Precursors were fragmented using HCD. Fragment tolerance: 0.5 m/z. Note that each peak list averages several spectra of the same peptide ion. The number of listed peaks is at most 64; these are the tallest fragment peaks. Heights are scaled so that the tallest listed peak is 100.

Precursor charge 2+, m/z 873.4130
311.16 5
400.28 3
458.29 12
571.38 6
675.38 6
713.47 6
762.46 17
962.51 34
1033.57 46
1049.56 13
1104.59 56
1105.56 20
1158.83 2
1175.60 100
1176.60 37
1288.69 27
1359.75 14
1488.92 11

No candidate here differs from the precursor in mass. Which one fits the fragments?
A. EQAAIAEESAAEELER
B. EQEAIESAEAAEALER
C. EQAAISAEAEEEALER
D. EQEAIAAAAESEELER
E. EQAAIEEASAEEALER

Option: D; peptide: EQEAIAAAAESEELER.

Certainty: very strong
Explained peaks:
  400.28 y3-NH3
  458.29 b4
  571.38 b5
  675.38 y5
  713.47 b7
  762.46 y6
  962.51 y8
  1033.57 y9
  1104.59 y10
  1105.56 y10 M+1
  1175.60 y11
  1176.60 y11 M+1
  1288.69 y12
  1359.75 y13
  1488.92 y14